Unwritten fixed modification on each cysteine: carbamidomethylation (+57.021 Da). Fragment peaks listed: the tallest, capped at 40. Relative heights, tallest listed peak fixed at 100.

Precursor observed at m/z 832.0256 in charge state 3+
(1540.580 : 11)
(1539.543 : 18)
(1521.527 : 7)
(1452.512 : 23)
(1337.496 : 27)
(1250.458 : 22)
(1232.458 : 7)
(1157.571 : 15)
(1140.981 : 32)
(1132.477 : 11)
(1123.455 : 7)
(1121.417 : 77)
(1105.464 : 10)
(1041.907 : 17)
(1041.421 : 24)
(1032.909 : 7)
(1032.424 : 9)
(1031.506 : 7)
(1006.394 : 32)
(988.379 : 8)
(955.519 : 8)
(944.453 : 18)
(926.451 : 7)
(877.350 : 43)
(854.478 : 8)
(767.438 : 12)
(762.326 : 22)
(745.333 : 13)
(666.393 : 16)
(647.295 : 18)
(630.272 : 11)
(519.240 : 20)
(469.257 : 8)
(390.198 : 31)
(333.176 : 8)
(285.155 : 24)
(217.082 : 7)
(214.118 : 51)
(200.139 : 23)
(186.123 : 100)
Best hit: NVAKPGVTSTSDSEDEDDQEGGEK
Estimated confidence: confident
Mods: none | Molecular formula: C98H156N28O48 | Calculated monoisotopic mass: 2493.0627 Da | Explained intensity: 89% | Cleavages seen: 18 of 23 | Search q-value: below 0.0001
What each peak is: a2 at 186.12, y10 at 1121.42, b2 at 214.12, y8 at 877.35, y9 at 1006.39, y22++ at 1140.98, y4 at 390.20, y12 at 1337.50, y20++ at 1041.42, b3 at 285.16, y13 at 1452.51, int(AK) at 200.14, y11 at 1250.46, y7 at 762.33, y5 at 519.24, y14 at 1539.54, y6 at 647.30, b7 at 666.39, b12 at 1157.57, b8 at 767.44, y6-NH3 at 630.27, y22-NH3++ at 1132.48, y21++ at 1105.46, b10-H2O++ at 469.26, y3 at 333.18, b9 at 854.48, b10 at 955.52, y9-H2O at 988.38, y11-H2O at 1232.46, int(SE) at 217.08, y14-H2O at 1521.53, y20-NH3++ at 1032.91

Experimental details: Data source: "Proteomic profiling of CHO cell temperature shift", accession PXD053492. Species of origin: Cricetulus griseus. Peptides were produced with trypsin as the protease. Acquisition: HCD on Orbitrap Eclipse.